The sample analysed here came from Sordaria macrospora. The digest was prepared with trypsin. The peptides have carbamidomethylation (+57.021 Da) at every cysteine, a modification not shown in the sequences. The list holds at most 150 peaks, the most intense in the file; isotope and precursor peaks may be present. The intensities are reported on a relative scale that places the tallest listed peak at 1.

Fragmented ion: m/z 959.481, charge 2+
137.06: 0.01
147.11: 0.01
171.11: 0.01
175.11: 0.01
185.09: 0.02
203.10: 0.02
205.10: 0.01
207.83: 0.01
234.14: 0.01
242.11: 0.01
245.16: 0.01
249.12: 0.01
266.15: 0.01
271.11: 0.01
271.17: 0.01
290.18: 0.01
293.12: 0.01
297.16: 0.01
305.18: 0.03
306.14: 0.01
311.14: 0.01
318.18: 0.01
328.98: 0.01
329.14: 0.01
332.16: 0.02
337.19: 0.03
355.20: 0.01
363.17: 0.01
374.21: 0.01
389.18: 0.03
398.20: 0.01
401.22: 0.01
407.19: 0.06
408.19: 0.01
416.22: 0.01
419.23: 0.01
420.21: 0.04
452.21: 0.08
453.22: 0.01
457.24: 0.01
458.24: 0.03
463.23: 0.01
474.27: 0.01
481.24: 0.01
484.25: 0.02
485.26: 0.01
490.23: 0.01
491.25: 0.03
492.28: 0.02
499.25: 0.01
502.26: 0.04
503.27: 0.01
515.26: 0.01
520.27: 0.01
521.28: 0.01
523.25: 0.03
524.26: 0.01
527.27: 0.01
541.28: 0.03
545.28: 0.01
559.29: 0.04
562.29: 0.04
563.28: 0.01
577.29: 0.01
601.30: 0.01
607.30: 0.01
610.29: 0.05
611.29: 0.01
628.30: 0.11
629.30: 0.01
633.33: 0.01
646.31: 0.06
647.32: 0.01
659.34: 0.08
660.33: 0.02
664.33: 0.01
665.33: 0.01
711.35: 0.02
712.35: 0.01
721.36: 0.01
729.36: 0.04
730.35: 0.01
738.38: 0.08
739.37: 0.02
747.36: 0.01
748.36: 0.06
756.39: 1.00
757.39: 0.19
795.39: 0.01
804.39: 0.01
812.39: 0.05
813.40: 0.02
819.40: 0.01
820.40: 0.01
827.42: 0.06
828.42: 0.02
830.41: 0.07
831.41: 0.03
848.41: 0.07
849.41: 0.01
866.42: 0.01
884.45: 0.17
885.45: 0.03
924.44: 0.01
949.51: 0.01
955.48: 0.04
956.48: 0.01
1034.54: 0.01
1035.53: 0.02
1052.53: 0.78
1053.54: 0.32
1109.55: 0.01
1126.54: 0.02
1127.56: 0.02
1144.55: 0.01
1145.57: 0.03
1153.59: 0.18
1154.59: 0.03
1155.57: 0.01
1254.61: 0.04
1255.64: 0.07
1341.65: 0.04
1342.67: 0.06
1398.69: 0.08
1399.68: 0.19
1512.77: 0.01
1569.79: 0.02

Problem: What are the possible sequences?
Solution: TTFGLGSTTPAGAPPAADASK (99%)

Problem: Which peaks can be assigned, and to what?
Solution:
| m/z | ion |
|---|---|
| 756.39 | y8 |
| 1052.53 | y12 |
| 1053.54 | y12 iso1 |
| 757.39 | y8 iso1 |
| 1153.59 | y13 |
| 884.45 | y10 |
| 659.34 | y7 |
| 452.21 | int PPAAD |
| 1398.69 | y16 |
| 738.38 | y8-H2O |
| 848.41 | b9-H2O |
| 407.19 | b4 |
| 827.42 | y9 |
| 646.31 | b7-H2O |
| 955.48 | y11 |
| 1254.61 | y14 |
| 420.21 | y4 |
| 562.29 | y6 |
| 1341.65 | y15 |
| 502.26 | b5-H2O |
| 559.29 | b6-H2O |
| 1154.59 | y13 iso1 |
| 305.18 | y3 |
| 491.25 | y5 |
| 523.25 | int PPAADA |
| 885.45 | y10 iso1 |
| 389.18 | b4-H2O |
| 337.19 | int APPA |
| 828.42 | y9 iso1 |
| 185.09 | b2-H2O |
| 739.37 | y8-H2O iso1 |
| 203.10 | b2 |
| 332.16 | b3-H2O |
| 1035.53 | y12-NH3 |
| 492.28 | a5 |
| 664.33 | b7 |
| 520.27 | b5 |
| 234.14 | y2 |
| 306.14 | int TFG |
| 1034.54 | b11 |
| 1144.55 | b13-H2O |
| 866.42 | b9 |
| 577.29 | b6 |
| 747.36 | b8-H2O |
| 849.41 | b9-H2O iso1 |
| 318.18 | int FGL |
| 956.48 | y11 iso1 |
| 175.11 | a2 |
| 147.11 | y1 |
| 205.10 | int FG |
| 266.15 | int APP |
| 297.16 | int PAGA |
| 524.26 | int PPAADA iso1 |
| 249.12 | int TF |
| 329.14 | int AADA |
| 171.11 | int GL |
| 665.33 | b7 iso1 |
| 408.19 | b4 iso1 |
| 647.32 | b7-H2O iso1 |
| 453.22 | int PPAAD iso1 |
| 503.27 | b5-H2O iso1 |